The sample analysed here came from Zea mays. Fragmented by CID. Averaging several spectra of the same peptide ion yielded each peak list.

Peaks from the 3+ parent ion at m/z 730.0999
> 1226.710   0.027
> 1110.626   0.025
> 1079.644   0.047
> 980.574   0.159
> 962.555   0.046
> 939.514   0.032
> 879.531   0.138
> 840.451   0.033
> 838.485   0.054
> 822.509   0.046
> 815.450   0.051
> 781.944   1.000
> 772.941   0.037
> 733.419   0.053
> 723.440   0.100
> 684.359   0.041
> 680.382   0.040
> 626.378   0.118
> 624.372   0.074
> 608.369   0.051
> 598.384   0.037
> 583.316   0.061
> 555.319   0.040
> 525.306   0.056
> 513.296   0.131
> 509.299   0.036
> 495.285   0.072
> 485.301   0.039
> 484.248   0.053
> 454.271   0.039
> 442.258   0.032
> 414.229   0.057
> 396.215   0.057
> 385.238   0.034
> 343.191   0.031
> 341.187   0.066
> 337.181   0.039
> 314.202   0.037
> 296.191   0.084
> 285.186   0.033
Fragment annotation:
y16^2+ 781.944
y10 980.574
y9 879.531
b6 513.296
b7 626.378
b3-H2O 296.191
y6 624.372
b6-H2O 495.285
y3 341.187
int. PPAAFV 583.316
y5 525.306
y17^2+ 838.485
y15^2+ 733.419
int. PPAAF 484.248
b7-H2O 608.369
y11 1079.644
b11 962.555
y8 822.509
a6 485.301
y4 454.271
int. PPAA 337.181
b3 314.202
a7 598.384
y16-H2O^2+ 772.941
b4 385.238
b5 442.258
int. TLAG 343.191
y12 1226.710
Match: VTLAGAIPPAAFVTGVVVALHGK
How sure: 99%
Competing matches: none close
Modifications: none; Formula: C103H170N26O26; Calculated monoisotopic mass: 2187.2780 Da; Share of listed intensity explained: 83%; Cleavages seen: 15 of 22; Order not fixed by the main ion series: V1-L3, P9-A11, H21-K23